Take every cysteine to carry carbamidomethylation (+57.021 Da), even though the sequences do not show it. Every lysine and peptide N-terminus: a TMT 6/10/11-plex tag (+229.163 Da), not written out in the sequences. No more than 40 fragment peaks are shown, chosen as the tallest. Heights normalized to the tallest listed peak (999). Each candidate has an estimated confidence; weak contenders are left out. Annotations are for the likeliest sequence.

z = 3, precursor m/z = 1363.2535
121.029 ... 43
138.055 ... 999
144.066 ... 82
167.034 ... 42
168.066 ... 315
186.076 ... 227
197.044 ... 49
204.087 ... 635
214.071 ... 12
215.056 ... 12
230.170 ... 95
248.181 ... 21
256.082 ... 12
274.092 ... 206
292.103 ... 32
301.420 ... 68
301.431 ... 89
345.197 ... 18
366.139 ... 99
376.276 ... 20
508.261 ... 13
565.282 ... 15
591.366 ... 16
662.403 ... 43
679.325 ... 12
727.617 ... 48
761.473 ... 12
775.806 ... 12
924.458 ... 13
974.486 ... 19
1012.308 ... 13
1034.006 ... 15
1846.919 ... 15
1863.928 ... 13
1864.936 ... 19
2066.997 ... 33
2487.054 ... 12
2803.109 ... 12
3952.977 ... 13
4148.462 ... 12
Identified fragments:
mz,ion
376.276,y1
591.366,y3
662.403,y4
761.473,y5
345.197,b1
508.261,b2
565.282,b3
679.325,b4
138.055,ox HexNAc fragment
144.066,ox HexNAc fragment
168.066,ox HexNAc-2H2O
186.076,ox HexNAc-H2O
204.087,ox HexNAc
366.139,ox HexHexNAc
1034.006,Y1++
1863.928,Y0
2066.997,Y1
230.170,intact tag
1864.936,Y0 iso1
Sequence: DYGNYTCVATNK plus an N-glycan near 2223 Da; its composition is open, taking the precursor as the M+1 isotope peak (prob. 90%)

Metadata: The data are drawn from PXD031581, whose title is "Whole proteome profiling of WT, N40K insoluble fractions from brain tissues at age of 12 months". Sampled organism(s): Mus musculus. Sample details: run type: fraction series; material: hippocampus; time: 12 months of age; extract: RIPA-insoluble fraction (8 M urea, 2% SDS); tmt mix: wild type and N40K transgenic; fraction: 35. Peptides were generated by digestion with trypsin. MS instrument: Q Exactive HF | fragmentation: HCD.